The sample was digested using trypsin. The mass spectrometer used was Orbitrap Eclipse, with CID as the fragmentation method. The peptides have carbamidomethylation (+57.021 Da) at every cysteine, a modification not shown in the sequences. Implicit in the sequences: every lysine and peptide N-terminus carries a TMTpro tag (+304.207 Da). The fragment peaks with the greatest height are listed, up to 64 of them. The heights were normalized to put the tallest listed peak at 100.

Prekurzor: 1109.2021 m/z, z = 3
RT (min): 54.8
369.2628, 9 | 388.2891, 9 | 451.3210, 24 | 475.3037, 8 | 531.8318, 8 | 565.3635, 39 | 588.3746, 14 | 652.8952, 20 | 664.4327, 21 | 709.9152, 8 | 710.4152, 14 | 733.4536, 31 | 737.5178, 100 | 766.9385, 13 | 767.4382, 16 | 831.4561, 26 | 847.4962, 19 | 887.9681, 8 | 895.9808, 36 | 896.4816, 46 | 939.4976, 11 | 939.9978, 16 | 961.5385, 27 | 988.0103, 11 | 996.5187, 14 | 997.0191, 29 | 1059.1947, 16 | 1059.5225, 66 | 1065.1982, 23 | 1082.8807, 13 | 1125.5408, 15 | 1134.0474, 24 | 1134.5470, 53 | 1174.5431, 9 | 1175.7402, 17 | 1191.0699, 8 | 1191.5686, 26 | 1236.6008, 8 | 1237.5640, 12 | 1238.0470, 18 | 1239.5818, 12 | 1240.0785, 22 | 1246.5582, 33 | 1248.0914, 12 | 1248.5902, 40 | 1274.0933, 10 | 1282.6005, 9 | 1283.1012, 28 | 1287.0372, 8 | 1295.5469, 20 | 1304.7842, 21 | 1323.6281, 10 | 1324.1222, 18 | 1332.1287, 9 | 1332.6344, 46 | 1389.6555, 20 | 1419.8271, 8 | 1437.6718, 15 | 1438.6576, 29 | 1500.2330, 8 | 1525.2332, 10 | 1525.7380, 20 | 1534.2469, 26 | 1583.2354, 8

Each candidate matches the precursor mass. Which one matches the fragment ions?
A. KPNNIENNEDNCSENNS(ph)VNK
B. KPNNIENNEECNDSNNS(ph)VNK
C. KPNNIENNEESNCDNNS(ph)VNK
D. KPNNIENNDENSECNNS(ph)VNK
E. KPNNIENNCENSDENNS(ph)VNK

(C)

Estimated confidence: high
Ion assignments:
369.2628	b1 2+
451.3210	y1
531.8318	b4 2+
565.3635	y2
588.3746	b5 2+
652.8952	b6 2+
664.4327	y3
709.9152	b7 2+
733.4536	y4-H3PO4
737.5178	b1
766.9385	b8 2+
767.4382	b8 2+ iso1
831.4561	b9 2+
847.4962	y5-H3PO4
895.9808	b10 2+
896.4816	b10 2+ iso1
939.4976	b11 2+
939.9978	b11 2+ iso1
961.5385	y6-H3PO4
988.0103	b12-NH3 2+
996.5187	b12 2+
997.0191	b12 2+ iso1
1059.5225	y6
1125.5408	b14-NH3 2+
1134.0474	b14 2+
1134.5470	b14 2+ iso1
1174.5431	y7
1175.7402	b5
1191.0699	b15 2+
1236.6008	y8-H3PO4
1239.5818	b16-NH3 2+
1240.0785	b16-NH3 2+ iso1
1248.0914	b16 2+
1282.6005	b17-H3PO4 2+
1304.7842	b6
1332.1287	b18-H3PO4 2+
1437.6718	y10-H3PO4